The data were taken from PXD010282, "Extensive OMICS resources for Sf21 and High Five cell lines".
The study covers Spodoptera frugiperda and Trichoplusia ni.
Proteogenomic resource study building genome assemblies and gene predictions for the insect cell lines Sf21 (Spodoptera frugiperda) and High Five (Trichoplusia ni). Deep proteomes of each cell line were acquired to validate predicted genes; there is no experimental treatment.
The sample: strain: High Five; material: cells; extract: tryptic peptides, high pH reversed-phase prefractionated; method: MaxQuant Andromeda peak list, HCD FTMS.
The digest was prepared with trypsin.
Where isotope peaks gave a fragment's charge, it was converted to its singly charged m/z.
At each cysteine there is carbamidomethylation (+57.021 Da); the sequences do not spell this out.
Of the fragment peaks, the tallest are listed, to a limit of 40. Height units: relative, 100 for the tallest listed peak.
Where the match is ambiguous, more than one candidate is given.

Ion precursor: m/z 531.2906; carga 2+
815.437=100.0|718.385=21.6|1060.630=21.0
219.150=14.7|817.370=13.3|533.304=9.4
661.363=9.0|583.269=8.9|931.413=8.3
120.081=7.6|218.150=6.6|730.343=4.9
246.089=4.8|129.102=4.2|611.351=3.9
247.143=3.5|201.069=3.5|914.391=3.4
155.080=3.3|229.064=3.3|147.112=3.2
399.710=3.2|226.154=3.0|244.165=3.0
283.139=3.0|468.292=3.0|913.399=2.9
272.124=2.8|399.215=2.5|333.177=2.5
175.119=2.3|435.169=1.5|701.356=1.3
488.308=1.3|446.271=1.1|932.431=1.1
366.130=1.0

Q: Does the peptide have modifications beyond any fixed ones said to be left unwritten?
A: Negative.

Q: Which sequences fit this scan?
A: {"FVPGQSSALR": 0.99}

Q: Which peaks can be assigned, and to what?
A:
ion	m/z
y8	815.437
y7	718.385
a2	219.150
y5	533.304
y6	661.363
immonium F	120.081
b2	247.143
int. PG	155.080
y8-NH3 2+	399.710
int. PGQ	283.139
y8-H2O 2+	399.215
y1	175.119
y7-NH3	701.356
y4	446.271